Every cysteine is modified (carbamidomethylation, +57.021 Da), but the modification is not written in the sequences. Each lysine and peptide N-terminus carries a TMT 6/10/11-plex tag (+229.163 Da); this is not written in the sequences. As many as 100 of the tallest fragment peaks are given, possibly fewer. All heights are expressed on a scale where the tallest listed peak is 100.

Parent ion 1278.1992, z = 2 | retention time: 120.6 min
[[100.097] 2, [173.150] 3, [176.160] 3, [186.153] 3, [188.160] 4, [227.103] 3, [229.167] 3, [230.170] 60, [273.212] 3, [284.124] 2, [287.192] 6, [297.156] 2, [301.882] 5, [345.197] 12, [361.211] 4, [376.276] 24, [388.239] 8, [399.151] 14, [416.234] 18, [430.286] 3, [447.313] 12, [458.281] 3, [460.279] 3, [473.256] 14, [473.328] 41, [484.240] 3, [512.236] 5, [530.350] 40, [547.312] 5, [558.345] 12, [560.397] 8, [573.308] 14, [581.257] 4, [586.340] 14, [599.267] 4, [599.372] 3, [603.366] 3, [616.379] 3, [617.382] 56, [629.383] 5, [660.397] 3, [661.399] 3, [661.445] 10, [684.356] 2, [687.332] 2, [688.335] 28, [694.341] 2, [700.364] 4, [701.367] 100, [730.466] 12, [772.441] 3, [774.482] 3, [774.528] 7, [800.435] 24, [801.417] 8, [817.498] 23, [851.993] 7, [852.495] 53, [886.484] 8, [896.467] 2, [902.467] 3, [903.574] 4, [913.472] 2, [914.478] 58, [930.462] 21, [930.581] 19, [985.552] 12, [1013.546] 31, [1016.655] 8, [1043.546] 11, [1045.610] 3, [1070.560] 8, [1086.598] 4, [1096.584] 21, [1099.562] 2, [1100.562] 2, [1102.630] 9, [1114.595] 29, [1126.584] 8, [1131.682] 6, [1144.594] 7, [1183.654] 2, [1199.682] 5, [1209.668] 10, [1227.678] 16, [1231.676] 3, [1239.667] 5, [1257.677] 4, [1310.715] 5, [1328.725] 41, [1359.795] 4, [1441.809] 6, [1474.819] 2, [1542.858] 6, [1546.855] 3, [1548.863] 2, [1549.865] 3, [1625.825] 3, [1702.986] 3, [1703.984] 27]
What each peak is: {"y1": 376.276, "y2": 473.328, "y3": 530.350, "y4": 617.382, "y5": 730.466, "y6": 817.498, "y7": 930.581, "y8": 1045.610, "y9": 1102.630, "y10": 1231.676, "y11": 1328.725, "y12": 1441.809, "y13": 1542.858, "b1": 287.192, "b2": 416.234, "b3": 473.256, "b4": 586.340, "b5": 701.367, "b6": 800.435, "b7": 914.478, "b8": 1013.546, "b9": 1114.595, "b10": 1227.678, "b14": 1625.825, "y4-H2O": 599.372, "y11-H2O": 1310.715, "b7-H2O": 896.467, "b9-H2O": 1096.584, "b10-H2O": 1209.668, "a2": 388.239, "a4": 558.345, "a6": 772.441, "a7": 886.484, "a8": 985.552, "a9": 1086.598, "a10": 1199.682, "int. PE": 227.103, "int. PEG": 284.124, "int. PEGD": 399.151, "int. PEGDI": 512.236, "int. PEGDIS": 599.267, "intact tag": 230.170}
ID: GEGLDVNVTLPEGDISISGPK
Probability: 99%
Mods: only the fixed ones; Error: -2.2 ppm; Backbone bonds with an ion: 20 of 20; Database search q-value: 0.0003; Species: Mus musculus; Measured neutral mass: 2554.384 Da; Stretches of unproven order: none

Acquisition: The sample derives from Mus musculus. Sample details: material: heart; mixed conditions: sexes and strains or genotypes in one TMT set; fraction: 3. Proteins were subjected to digestion with trypsin. Setup: Q Exactive HF, HCD.